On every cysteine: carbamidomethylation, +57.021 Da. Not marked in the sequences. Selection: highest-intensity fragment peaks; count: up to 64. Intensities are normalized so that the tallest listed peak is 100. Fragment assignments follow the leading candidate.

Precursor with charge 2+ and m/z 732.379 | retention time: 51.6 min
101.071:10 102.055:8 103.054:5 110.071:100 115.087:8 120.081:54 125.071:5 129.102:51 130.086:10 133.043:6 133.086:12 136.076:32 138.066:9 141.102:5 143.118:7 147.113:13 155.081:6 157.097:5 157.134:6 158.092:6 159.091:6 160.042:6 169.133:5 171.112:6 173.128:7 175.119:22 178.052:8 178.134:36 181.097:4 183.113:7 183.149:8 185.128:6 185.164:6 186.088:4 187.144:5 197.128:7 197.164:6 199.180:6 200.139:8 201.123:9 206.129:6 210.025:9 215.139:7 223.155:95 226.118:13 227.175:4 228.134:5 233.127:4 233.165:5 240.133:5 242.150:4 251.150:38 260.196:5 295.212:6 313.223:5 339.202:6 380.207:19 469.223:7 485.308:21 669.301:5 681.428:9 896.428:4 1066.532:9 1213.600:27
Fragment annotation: y1 +R at 175.119; y3 +YM at 469.223; y5 +AE at 669.301; y7 +NI at 896.428; y9 +GL at 1066.532; y10 +F at 1213.600; b2 +HI at 251.150; y1-NH3 at 158.092; b3-H2O at 380.207; a2 at 223.155; int. GL-CO at 143.118; int. IA-CO at 157.134; int. GL at 171.112; int. IA at 185.128; int. LN-CO at 200.139; int. LN at 228.134; imm E at 102.055; imm H at 110.071; imm F at 120.081; imm Y at 136.076
Peptide candidates:
1) HIFGLNIAEYMR - firm, 99%
Mods: none
Theoretical neutral mass: 1462.7391 Da
Intensity explained: 55%
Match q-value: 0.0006
From protein: 60S ribosomal protein L5-B (rpl5.L, Q8AVI7)
Residues: 198-209
Taxon: Xenopus laevis
Measured neutral mass: 1462.743 Da

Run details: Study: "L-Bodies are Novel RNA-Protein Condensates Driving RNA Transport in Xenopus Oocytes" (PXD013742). The material is from Xenopus laevis. The sample: material: oocyte lysate, cross-linked, size-exclusion void-volume fractions; time: stage II oocyte. For digestion, trypsin was used. MS instrument: Q Exactive.